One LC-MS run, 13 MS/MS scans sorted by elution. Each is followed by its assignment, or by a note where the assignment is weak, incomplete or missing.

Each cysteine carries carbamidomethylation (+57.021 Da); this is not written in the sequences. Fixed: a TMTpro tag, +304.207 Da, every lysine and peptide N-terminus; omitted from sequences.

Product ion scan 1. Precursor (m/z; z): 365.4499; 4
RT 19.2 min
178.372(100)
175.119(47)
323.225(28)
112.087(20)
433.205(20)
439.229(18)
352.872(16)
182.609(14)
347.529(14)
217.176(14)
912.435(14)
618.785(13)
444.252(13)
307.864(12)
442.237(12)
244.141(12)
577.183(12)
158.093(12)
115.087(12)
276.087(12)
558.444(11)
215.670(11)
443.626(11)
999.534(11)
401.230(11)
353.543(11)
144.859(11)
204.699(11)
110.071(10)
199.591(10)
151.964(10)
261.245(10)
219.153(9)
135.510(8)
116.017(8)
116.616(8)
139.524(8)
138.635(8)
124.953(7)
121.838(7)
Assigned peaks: no ion series assigned
Ranking: no reliable match

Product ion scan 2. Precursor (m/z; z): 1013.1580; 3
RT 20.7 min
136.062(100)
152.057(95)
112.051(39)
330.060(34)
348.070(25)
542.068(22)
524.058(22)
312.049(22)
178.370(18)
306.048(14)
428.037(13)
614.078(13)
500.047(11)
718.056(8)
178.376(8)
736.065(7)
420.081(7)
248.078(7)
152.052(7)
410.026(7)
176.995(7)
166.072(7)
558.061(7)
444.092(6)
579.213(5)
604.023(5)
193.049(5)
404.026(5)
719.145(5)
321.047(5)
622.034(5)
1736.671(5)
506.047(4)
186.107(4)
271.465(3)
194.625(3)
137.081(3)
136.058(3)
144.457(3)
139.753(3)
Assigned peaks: no ion series assigned
Ranking: unassigned

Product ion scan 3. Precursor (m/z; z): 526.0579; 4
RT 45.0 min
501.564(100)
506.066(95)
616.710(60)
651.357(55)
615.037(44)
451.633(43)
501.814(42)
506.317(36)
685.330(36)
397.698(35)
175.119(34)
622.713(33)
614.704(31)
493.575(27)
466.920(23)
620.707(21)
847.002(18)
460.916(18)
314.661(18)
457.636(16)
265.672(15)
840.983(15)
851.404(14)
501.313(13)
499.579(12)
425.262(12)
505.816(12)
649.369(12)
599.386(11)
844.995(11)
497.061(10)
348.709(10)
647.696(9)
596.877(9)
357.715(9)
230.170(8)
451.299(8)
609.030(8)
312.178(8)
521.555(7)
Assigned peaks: no ion series assigned
Ranking: not identified

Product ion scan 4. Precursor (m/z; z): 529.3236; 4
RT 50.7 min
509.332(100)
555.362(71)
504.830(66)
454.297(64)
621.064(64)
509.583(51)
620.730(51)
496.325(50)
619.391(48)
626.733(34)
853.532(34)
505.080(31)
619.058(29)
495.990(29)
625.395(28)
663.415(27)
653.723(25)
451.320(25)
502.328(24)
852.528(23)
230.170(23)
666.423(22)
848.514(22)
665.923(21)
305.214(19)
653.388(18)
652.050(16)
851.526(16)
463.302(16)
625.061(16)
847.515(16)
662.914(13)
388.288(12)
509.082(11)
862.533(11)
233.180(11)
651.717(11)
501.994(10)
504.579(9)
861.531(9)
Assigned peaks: no ion series assigned
Ranking: unknown

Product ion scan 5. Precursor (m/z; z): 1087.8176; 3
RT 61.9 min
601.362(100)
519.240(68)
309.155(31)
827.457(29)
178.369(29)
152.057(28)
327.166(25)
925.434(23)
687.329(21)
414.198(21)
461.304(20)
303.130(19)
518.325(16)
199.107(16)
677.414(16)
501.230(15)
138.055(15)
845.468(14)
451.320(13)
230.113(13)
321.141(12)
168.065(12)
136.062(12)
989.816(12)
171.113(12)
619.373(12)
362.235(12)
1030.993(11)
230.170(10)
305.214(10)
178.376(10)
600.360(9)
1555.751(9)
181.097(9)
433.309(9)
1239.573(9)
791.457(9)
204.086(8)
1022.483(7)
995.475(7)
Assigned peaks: y3 (321.141); y5 (519.240); y7 (687.329); b1 (362.235); b2 (461.304); b3 (518.325); b6 (925.434); b7 (1022.483); y3-H2O (303.130); y5-H2O (501.230); b4-H3PO4 (601.362); b6-H3PO4 (827.457); b13-H3PO4 (1555.751); b17-H3PO4++ (995.475); b18-H3PO4++ (1030.993); a2 (433.309); internal-PT-CO (171.113); internal-PT-H2O (181.097); internal-PT (199.107); internal-TQ (230.113); internal-PTQ-H2O (309.155); internal-PTQ (327.166); internal-PTQS (414.198); whole tag (305.214)
Ranking: {"GVGT[Phospho]PEPTNSAEEPEHAANGSASPAPTQSS": 0.70, "GVGTPEPTNS[Phospho]AEEPEHAANGSASPAPTQSS": 0.10, "GVGTPEPT[Phospho]NSAEEPEHAANGSASPAPTQSS": 0.10}
The site of the modification is ambiguous.

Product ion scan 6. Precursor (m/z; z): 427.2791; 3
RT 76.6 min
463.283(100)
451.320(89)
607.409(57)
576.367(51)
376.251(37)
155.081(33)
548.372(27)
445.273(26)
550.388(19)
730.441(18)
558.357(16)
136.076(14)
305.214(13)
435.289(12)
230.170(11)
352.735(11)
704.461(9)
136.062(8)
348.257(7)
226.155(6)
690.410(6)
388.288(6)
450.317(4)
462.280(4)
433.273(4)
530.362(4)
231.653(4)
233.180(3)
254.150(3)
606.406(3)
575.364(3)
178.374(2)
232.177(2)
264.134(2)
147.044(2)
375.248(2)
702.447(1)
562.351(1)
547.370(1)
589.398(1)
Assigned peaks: y1 (451.320); y2 (550.388); y3 (607.409); y4 (704.461); y4++ (352.735); b1 (376.251); b2 (463.283); b3 (576.367); b5 (730.441); y3-H2O (589.398); b2-H2O (445.273); b3-H2O (558.357); a1 (348.257); a2 (435.289); a3 (548.372); a5 (702.447); internal-PG (155.081); internal-PGV (254.150); whole tag (305.214)
Ranking: {"ASLPGVK": 0.95}
Calculated mass: 1278.8157 Da
Intensity explained: 85%
Backbone bonds with an ion: 6 of 6
Protein: Elongation factor 1-beta (Eef1b, O70251)

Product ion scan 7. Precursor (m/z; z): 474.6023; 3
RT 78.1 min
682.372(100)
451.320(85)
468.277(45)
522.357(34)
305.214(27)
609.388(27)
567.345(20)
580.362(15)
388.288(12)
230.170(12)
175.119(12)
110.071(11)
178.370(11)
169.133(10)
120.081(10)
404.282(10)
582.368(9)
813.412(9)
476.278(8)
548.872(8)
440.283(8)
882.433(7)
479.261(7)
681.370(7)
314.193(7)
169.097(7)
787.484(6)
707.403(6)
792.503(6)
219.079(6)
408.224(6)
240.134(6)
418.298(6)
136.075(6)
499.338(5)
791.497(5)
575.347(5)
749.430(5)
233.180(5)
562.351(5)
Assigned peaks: y1 (451.320); y2 (522.357); y3 (609.388); b1 (468.277); b2 (567.345); b3 (682.372); b4 (813.412); b5-H2O (882.433); a1 (440.283); internal-MS (219.079); immonium Y (136.075); whole tag (305.214)
Ranking: {"YVDMSAK": 0.95}
Calculated mass: 1420.7881 Da
Intensity explained: 63%
Backbone bonds with an ion: 6 of 6
Protein: ATP synthase peripheral stalk subunit OSCP, mitochondrial (Atp5po, Q9DB20)

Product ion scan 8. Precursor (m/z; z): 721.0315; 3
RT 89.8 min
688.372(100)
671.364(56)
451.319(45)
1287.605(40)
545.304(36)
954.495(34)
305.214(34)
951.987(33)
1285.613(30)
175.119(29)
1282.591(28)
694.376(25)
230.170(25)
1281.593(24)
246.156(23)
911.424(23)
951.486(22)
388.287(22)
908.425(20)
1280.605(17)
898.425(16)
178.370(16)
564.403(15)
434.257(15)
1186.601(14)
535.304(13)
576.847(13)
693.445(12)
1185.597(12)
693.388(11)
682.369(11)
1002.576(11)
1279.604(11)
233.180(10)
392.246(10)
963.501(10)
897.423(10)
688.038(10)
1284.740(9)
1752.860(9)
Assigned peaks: y1 (175.119); y7 (911.424); b1 (392.246); b10 (1752.860); b6-H3PO4++ (576.847); precursor-H3PO4+++ (688.372); whole tag (305.214)
Ranking: {"SAS[Phospho]TSKPEFEFSR": 0.25, "SASTS[Phospho]KPEFEFSR": 0.20, "SAST[Phospho]SKPEFEFSR": 0.15, "another sequence or form": 0.40}
The site of the modification is ambiguous.

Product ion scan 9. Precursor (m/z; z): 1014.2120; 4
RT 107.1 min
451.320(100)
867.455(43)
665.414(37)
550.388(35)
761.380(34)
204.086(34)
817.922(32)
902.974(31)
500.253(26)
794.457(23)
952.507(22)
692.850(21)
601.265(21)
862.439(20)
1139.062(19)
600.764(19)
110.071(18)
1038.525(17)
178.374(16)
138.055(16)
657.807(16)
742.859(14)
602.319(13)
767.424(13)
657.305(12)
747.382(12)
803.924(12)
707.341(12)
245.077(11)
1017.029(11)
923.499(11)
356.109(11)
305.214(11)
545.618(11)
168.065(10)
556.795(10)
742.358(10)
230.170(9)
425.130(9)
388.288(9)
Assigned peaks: no ion series assigned
Ranking: no peptide assigned

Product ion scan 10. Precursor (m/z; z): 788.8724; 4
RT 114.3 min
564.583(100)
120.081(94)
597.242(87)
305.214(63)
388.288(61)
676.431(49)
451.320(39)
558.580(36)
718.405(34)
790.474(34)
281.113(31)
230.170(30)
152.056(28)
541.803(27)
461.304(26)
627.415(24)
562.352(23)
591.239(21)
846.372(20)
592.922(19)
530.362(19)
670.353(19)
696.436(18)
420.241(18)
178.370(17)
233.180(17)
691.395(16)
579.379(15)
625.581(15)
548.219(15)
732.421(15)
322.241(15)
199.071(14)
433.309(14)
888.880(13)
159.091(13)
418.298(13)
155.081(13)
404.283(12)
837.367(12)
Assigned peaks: no ion series assigned
Ranking: unidentified

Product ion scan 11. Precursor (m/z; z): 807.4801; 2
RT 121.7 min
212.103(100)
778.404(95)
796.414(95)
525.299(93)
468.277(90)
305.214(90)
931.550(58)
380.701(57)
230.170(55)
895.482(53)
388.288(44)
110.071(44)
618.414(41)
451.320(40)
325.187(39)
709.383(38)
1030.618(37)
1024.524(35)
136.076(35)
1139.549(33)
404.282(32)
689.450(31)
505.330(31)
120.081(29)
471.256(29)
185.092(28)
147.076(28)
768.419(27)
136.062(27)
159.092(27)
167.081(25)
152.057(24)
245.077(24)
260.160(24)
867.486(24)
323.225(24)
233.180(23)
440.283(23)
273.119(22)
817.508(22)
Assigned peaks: no ion series assigned
Ranking: no reliable match

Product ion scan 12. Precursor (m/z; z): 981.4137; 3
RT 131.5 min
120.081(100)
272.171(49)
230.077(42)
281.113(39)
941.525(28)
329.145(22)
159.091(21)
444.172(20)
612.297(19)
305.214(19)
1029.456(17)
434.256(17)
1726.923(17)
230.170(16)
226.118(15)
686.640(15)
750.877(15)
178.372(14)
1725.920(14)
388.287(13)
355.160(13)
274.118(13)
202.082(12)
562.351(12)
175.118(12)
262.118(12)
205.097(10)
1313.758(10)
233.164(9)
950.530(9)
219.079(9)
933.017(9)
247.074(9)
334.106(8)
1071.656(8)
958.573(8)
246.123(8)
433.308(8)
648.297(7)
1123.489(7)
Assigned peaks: no ion series assigned
Ranking: no confident match

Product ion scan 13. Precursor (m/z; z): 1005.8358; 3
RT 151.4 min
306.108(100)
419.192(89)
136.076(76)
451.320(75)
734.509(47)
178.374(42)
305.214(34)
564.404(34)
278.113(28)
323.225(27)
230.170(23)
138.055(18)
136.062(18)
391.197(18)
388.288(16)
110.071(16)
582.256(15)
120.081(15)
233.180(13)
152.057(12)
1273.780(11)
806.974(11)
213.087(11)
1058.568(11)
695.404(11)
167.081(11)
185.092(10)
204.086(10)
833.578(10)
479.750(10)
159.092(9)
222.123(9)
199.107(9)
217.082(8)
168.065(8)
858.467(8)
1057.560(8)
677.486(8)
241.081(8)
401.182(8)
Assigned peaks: no ion series assigned
Ranking: not identified

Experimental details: The sample material stems from Mus musculus. Mouse pancreas tissue from a KRAS G12D PanIN model was analysed to study the role of BCKDK and BCKDH complex loss in pancreatic neoplasia. Phosphopeptides were enriched and quantified with TMT 16-plex labelling. Conditions of this sample: material: pancreas tissue; extract: phosphopeptide enrichment (Fe-NTA). Enzyme: trypsin. Mass spectrometer: Orbitrap Fusion Lumos. Fragmentation method: HCD.